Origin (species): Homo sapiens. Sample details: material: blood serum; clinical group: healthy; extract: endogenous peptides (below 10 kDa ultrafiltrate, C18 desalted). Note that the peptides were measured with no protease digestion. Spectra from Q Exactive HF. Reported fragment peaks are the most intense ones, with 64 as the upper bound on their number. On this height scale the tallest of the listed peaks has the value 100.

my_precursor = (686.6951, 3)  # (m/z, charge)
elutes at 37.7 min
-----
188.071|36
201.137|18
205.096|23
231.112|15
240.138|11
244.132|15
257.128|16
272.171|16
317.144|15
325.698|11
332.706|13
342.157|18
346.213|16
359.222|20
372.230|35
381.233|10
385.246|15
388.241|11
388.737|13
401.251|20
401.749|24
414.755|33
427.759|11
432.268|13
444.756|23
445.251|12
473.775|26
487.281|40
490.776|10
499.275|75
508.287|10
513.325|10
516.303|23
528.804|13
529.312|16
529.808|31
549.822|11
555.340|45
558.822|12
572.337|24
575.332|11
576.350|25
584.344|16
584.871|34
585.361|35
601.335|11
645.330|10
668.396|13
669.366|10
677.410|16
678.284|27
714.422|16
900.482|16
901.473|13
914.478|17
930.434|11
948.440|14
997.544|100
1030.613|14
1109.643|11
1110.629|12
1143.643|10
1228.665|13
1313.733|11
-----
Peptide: EKGPM(ox)FELLPGESNKIPR (highly likely, 90%)
Precursor mass error: +0.9 ppm | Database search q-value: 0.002 | Protein's organism: Homo sapiens | Residues whose order the peaks leave open: E1-L8, G11-E12, S13-I16, P17-R18
Identified fragments: 240.138 -> b2-H2O; 272.171 -> y2; 499.275 -> y9^2; 714.422 -> y6; 900.482 -> y8; 930.434 -> b8-H2O; 948.440 -> b8; 997.544 -> y9; 1110.629 -> y10